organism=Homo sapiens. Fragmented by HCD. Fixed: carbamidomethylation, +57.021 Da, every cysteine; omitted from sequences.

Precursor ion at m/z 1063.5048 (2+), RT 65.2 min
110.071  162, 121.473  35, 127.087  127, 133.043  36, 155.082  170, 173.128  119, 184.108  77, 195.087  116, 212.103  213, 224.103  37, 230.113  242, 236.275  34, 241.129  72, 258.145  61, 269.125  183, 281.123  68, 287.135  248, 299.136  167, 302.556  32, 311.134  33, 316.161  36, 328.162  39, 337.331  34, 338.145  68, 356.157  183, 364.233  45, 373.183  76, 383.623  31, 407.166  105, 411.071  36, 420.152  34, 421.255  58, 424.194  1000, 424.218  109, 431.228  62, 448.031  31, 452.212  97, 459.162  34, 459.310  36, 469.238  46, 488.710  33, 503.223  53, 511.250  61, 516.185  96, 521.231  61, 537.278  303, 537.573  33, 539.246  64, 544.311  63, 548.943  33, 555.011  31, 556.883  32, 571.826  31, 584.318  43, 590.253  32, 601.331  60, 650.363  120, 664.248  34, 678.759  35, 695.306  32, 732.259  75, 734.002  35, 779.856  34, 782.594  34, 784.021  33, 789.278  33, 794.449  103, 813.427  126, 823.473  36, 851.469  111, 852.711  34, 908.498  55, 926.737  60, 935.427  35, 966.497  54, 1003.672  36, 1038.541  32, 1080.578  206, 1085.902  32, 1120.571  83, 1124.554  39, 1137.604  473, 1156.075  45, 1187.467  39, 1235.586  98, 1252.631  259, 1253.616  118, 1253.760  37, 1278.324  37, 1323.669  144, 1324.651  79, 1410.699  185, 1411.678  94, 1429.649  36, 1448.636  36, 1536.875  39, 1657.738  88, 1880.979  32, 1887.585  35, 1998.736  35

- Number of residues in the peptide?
  The peptide is 21 residues long.

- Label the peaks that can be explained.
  {"230.113": "y_2 +PN", "287.135": "y_3 +G", "424.194": "y_4 +H", "537.278": "y_5 +I", "650.363": "y_6 +L", "813.427": "y_7 +Y", "1080.578": "y_10 +PGL", "1137.604": "y_11 +G", "1252.631": "y_12 +N[Deamidated]", "1323.669": "y_13 +A", "1410.699": "y_14 +S", "258.145": "b_3 +SLG", "469.238": "b_5 +PN", "212.103": "y_2-H2O", "269.125": "y_3-H2O", "407.166": "y_4-NH3", "966.497": "y_9-NH3", "1120.571": "y_11-NH3", "452.212": "b_5-NH3", "539.246": "b_6-NH3", "173.128": "a_2", "127.087": "int GP-CO", "155.082": "int GP", "195.087": "int HG", "281.123": "int PNS-H2O", "299.136": "int PNS", "356.157": "int GPNS", "364.233": "int LIH", "421.255": "int LIHG", "431.228": "int PGLY", "459.162": "int PNSC", "544.311": "int PGLYL", "110.071": "imm. H", "133.043": "imm. C(cam)"}

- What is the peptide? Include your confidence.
  SLGPNSCSAN[Deamidated]GPGLYLIHGPN
Estimated confidence: 99%

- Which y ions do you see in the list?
  y2, y3, y4, y5, y6, y7, y10, y11, y12, y13 and y14.

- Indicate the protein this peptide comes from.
  Hemopexin (HPX, P02790), residues 412 to 432.

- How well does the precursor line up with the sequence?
  Theoretical m/z = 1063.5022, thus error = +2.4 ppm.